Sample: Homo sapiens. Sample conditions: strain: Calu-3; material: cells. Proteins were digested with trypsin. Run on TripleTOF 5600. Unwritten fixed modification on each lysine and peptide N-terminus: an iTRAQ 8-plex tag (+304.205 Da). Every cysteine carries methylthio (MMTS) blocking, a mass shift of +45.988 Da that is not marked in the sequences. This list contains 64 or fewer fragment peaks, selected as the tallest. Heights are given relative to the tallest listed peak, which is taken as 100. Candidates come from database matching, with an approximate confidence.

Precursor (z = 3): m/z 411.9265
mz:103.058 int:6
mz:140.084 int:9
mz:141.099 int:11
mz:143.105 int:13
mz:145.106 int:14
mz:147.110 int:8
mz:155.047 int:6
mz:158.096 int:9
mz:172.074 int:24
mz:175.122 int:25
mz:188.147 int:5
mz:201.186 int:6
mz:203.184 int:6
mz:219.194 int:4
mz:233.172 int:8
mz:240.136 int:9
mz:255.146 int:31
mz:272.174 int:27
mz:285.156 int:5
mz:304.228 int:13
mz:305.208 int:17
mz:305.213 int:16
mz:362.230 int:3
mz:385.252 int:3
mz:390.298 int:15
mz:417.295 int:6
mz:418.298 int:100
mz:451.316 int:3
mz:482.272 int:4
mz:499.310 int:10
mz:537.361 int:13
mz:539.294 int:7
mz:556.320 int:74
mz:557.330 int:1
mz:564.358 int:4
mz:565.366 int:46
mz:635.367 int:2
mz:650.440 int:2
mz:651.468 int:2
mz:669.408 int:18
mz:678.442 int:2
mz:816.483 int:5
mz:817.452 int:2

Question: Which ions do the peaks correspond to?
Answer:
y1 175.122
y2 272.174
y3 385.252
y5 556.320
y6 669.408
y7 816.483
b1 418.298
b2 565.366
b3 678.442
y2-NH3 255.146
y4-NH3 482.272
y5-NH3 539.294
a1 390.298
a2 537.361
int. GN 172.074
int. IGN 285.156
tag ion 305.213

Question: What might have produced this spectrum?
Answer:
* LFIGNLPR, secure

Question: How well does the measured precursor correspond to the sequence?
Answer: A theoretical m/z of 411.9255 puts the error at +2.3 ppm.

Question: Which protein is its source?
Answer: RNA-binding protein 4B (RBM4B, Q9BQ04), residues 4 to 11; number of other genes with the same peptide: 1.

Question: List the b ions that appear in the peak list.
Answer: b1, b2 and b3.